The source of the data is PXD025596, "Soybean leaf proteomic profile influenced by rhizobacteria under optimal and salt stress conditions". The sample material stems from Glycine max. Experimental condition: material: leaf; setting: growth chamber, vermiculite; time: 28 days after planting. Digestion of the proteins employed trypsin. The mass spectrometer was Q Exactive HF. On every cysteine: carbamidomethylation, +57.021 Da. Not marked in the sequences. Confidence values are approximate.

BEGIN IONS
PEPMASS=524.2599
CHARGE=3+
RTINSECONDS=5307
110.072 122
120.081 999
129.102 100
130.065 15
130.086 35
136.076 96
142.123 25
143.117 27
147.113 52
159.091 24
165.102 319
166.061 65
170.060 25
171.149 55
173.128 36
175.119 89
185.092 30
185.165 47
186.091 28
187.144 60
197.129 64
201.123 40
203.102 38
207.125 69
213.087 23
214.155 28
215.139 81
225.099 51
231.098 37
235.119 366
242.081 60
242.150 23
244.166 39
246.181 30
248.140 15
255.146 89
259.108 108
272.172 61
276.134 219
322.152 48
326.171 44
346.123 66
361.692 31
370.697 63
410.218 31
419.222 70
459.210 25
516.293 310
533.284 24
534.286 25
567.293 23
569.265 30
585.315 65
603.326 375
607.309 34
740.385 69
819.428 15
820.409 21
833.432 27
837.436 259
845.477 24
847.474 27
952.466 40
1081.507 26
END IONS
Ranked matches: {"FQLTEDPHSPFPR": 0.99}
Modifications: none
Explained intensity: 75%
Backbone bonds with an ion: 9 of 12
Observed mass: 1569.758 Da
Ion assignments: 110.072 = immonium H; 120.081 = immonium F; 175.119 = y1+; 185.092 = internal SP; 187.144 = internal LT-CO; 197.129 = internal LT-H2O; 203.102 = internal TE-CO; 207.125 = internal PH-CO; 213.087 = internal DP; 214.155 = internal QL-CO; 215.139 = internal LT; 225.099 = internal HS; 231.098 = internal TE; 235.119 = internal PH; 242.150 = internal QL; 248.140 = a2+; 255.146 = y2-NH3+; 259.108 = b2-NH3+; 272.172 = y2+; 276.134 = b2+; 322.152 = internal PHS; 346.123 = internal TED; 361.692 = y6-H2O++; 370.697 = y6++; 410.218 = y7-H2O++; 419.222 = y7++; 459.210 = internal LTED; 516.293 = y4+; 585.315 = y5-H2O+; 603.326 = y5+; 740.385 = y6+; 819.428 = y7-H2O+; 820.409 = y7-NH3+; 837.436 = y7+; 952.466 = y8+; 1081.507 = y9+